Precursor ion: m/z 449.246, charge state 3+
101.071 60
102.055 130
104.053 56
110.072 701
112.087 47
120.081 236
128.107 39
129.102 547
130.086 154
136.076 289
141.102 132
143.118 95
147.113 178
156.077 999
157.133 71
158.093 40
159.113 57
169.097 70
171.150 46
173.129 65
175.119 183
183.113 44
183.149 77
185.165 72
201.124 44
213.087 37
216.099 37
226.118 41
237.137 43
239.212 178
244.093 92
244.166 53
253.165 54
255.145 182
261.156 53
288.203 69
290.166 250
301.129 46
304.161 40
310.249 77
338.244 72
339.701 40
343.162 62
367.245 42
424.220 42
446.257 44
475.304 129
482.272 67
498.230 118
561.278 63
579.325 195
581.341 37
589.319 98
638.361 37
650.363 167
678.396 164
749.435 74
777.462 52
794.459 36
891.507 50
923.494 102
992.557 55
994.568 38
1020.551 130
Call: APIRPDVVNEVH
Estimated confidence: 0.99
Not ruled out: none
Calculated mass: 1344.7150 Da; Bonds covered: 6 of 11; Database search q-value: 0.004; Measured neutral mass: 1344.716 Da; Specificity: one end was not made by the enzyme; Order taken from the database: A1-P2, I3-D6, N9-E10
Fragment matches:
m/z 156.077: y(1)
m/z 110.072: imm. H
m/z 579.325: PIRPD internal
m/z 255.145: y(2)
m/z 650.363: b(6)
m/z 678.396: PIRPDV internal
m/z 141.102: a(2)
m/z 102.055: imm. E
m/z 498.230: y(4)
m/z 589.319: y(10)^2+
m/z 749.435: b(7)
m/z 169.097: b(2)
m/z 482.272: IRPD internal
m/z 343.162: VNE internal
m/z 112.087: imm. R-NH3
m/z 237.137: y(2)-H2O
m/z 367.245: PIR internal

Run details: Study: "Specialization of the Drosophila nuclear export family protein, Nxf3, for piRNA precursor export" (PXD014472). The sample is from Drosophila melanogaster. Protein digestion was performed with trypsin. The measurements used Q Exactive HF as the mass spectrometer and HCD for fragmentation.